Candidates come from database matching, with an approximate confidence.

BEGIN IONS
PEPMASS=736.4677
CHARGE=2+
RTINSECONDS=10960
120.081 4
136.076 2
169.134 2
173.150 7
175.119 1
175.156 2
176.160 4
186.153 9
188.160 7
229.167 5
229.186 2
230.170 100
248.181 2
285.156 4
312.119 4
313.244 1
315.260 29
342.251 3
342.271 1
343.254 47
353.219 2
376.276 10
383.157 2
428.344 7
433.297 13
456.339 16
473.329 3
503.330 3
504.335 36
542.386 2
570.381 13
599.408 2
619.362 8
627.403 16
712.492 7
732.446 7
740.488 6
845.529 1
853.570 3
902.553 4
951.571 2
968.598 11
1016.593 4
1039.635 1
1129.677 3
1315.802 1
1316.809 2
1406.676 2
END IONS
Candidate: (tmt)-LINGILDAGK(tmt) (almost certain)
PTMs: a TMT 6/10/11-plex tag on the N-terminus and a TMT 6/10/11-plex tag on K10
Precursor mass error: +2.2 ppm
Explained intensity: 83%
Bonds covered: 9 of 9
Peak assignments: cleaved tag at 230.17; int(ING) at 285.16; a1 at 315.26; b1 at 343.25; y1 at 376.28; a2 at 428.34; y2 at 433.30; b2 at 456.34; y3 at 504.34; a3 at 542.39; b3 at 570.38; a4 at 599.41; y4 at 619.36; b4 at 627.40; a5 at 712.49; y5 at 732.45; b5 at 740.49; y6 at 845.53; b6 at 853.57; y7 at 902.55; b7-NH3 at 951.57; b7 at 968.60; y8 at 1016.59; b8 at 1039.64; y9 at 1129.68

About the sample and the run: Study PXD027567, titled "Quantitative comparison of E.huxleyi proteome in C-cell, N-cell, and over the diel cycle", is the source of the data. The origin of the sample is Emiliania huxleyi. Enzyme: trypsin. Fragmentation: HCD; instrument: Q Exactive HF.